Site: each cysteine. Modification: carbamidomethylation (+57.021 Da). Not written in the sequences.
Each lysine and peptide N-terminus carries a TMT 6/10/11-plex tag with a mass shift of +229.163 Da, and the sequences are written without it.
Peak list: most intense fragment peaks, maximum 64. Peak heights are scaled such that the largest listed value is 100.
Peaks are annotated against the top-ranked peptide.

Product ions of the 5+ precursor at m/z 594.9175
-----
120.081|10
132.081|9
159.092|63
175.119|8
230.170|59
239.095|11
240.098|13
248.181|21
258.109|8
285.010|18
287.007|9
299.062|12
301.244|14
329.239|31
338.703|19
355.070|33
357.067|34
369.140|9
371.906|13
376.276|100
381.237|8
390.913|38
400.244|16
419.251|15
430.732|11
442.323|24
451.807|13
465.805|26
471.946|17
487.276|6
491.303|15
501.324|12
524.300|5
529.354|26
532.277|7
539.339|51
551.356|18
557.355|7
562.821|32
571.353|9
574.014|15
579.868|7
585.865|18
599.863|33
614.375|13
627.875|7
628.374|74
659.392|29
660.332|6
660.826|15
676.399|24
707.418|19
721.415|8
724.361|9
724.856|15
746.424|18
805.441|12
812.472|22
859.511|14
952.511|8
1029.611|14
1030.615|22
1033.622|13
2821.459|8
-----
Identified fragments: {"imm F": 120.081, "imm W": 159.092, "cleaved tag": 230.170, "y3(2+)": 338.703, "y1": 376.276, "b4(2+)": 465.805, "b5(2+)": 501.324, "y6-NH3(2+)": 532.277, "y2": 539.339, "y8-H2O(2+)": 660.332, "y8-NH3(2+)": 660.826, "y3": 676.399, "y9-H2O(2+)": 724.361, "y9-NH3(2+)": 724.856, "y4": 805.441, "y5": 952.511}
Possible peptides: {"KLTEAM[Oxidation]GGGWQQEQFEHYK": "90%"}
Modifications: oxidation on M6
Formula: C125[13C]12H207N30[15N]3O38S
Monoisotopic mass: 2969.5314 Da
Bonds covered: 7 of 18
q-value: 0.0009
Protein: Switch-associated protein 70 (SWAP70, Q9UH65)
Protein positions: 145-163
Protein's organism: Homo sapiens
Measured neutral mass: 2969.551 Da
Probable co-eluting peptide: VLSPADK/2 at m/z 594.37, with b2 442.323, y2 491.303, b3 529.354, y4 659.392, y5 746.424, b6 812.472, y6 859.511

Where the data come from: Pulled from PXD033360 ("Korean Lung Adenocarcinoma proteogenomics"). Sample source (organism): Homo sapiens. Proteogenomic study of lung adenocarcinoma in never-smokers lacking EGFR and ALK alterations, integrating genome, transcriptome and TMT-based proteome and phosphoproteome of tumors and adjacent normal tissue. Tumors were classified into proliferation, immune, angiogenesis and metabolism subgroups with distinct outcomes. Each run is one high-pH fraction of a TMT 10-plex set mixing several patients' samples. Conditions of this sample: material: lung tissue; clinical group: never-smoker lung adenocarcinoma without EGFR or ALK alteration; extract: tryptic peptides, high-pH reversed-phase fraction, global proteome; fraction: 8. Cleaved with trypsin. Instrument: Q Exactive (fragmentation by HCD).